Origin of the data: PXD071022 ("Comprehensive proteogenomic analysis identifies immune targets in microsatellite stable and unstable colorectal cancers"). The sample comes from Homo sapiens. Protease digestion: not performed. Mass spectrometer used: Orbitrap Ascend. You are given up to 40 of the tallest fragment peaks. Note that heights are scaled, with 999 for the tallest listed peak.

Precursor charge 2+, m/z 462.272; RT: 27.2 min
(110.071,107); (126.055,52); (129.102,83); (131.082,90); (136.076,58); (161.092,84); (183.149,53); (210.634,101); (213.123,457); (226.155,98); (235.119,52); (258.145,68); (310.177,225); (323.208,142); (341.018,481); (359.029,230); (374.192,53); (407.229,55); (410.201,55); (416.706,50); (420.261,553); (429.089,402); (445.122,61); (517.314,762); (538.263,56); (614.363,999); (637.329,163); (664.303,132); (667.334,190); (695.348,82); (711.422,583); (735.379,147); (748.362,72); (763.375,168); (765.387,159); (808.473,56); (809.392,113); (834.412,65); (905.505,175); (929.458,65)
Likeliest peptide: KPPPPPPPP (0.99)
Modified residues: none; Elemental formula: C46H70N10O10; Calculated monoisotopic mass: 922.5276 Da; Intensity explained: 53%; Bonds covered: 7 of 8; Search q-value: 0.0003; Protein: Mediator of RNA polymerase II transcription subunit 19 (MED19, A0JLT2); Protein positions: 27-35
Explained peaks:
(110.071,107) "n/a"; (126.055,52) "n/a"; (129.102,83) "n/a"; (131.082,90) "n/a"; (136.076,58) "n/a"; (161.092,84) "n/a"; (183.149,53) "n/a"; (210.634,101) "b4++"; (213.123,457) "y2"; (226.155,98) "b2"; (235.119,52) "n/a"; (258.145,68) "n/a"; (310.177,225) "y3"; (323.208,142) "b3"; (341.018,481) "n/a"; (359.029,230) "n/a"; (374.192,53) "n/a"; (407.229,55) "y4"; (410.201,55) "n/a"; (416.706,50) "n/a"; (420.261,553) "b4"; (429.089,402) "n/a"; (445.122,61) "n/a"; (517.314,762) "b5"; (538.263,56) "n/a"; (614.363,999) "b6"; (637.329,163) "n/a"; (664.303,132) "n/a"; (667.334,190) "n/a"; (695.348,82) "n/a"; (711.422,583) "b7"; (735.379,147) "n/a"; (748.362,72) "n/a"; (763.375,168) "n/a"; (765.387,159) "n/a"; (808.473,56) "b8"; (809.392,113) "n/a"; (834.412,65) "n/a"; (905.505,175) "n/a"; (929.458,65) "n/a"